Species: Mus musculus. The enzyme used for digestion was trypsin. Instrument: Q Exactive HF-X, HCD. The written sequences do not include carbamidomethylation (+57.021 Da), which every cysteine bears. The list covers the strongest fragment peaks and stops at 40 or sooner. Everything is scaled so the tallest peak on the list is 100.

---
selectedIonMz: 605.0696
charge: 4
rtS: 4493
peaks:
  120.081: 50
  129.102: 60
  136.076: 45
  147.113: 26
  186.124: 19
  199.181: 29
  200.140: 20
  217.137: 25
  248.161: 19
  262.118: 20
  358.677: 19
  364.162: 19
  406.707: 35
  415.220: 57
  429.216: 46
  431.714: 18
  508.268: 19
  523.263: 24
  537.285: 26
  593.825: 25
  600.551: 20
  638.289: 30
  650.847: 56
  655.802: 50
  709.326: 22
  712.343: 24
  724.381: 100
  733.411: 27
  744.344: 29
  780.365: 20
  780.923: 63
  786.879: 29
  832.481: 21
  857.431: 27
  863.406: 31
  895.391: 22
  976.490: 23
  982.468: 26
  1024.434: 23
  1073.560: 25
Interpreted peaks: {"y1": 147.113, "y2": 248.161, "y9": 1073.560, "y9++": 537.285, "y10++": 593.825, "y11++": 650.847, "y12++": 724.381, "y13++": 780.923, "b7": 744.344, "b8": 857.431, "b8++": 429.216, "y1-H2O": 129.102, "b7-NH3++": 364.162, "internal FN": 262.118, "imm(F)": 120.081, "imm(Y)": 136.076}
Plausible peptides:
1) SKHGGNYLLFNLSEQRPDITK, very likely
Calculated monoisotopic mass: 2416.2499 Da | Mass error: -0.3 ppm | Intensity explained: 50% | Bond coverage: 8 of 20 | From protein: Tensin-1 (Tns1, E9Q0S6) | Measured neutral mass: 2416.249 Da